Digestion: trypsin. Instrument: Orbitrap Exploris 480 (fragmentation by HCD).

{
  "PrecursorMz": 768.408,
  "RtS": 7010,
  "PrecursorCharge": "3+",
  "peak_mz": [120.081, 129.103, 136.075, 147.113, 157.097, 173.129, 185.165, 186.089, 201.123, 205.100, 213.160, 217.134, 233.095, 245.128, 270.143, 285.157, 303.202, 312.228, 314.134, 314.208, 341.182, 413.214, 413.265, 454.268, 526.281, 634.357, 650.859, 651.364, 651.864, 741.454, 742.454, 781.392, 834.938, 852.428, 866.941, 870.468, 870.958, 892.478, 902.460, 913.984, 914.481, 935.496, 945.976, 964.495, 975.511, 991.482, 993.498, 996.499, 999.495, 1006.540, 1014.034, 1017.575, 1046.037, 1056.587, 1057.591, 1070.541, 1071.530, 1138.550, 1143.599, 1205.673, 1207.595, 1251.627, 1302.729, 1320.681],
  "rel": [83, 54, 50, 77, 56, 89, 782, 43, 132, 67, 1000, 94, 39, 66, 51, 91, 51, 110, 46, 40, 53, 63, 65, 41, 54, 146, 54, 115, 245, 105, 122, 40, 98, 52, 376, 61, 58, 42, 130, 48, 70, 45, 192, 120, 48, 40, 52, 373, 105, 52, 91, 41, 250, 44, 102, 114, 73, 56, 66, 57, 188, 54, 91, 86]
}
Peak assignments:
147.11	y1 +K
303.20	y3 +GV
634.36	y6 +PSF
781.39	y7 +M[Oxidation]
852.43	y8 +A
999.50	y9 +F
1070.54	y10 +A
1207.60	y11 +H
1320.68	y12 +I
866.94	y16++
902.46	y17++ +A
945.98	y18++ +S
996.50	y19++ +T
1046.04	y20++ +V
213.16	b2 +VL
312.23	b3 +V
129.10	y1-H2O
935.50	y9-CH4SO
1006.54	y10-CH4SO
1143.60	y11-CH4SO
834.94	y16-CH4SO++
964.50	y19-CH4SO++
1014.03	y20-CH4SO++
185.17	a2
157.10	int. GV
173.13	int. VT-CO
201.12	int. VT
270.14	int. APT
314.13	int. PTD
314.21	int. LVT
120.08	immonium F
First choice: VLVTSAPTDVIHAFAM[Oxidation]PSFGVK (highly likely, 85%); or VLVTASPTDVIHAFAM[Oxidation]PSFGVK (less likely, 10%)
The fragments do not clearly separate these candidates.
Share of listed intensity explained: 69%
Bonds covered: 14 of 21
Residues whose order the peaks leave open: V1-L2, P7-V10, P17-F19, G20-V21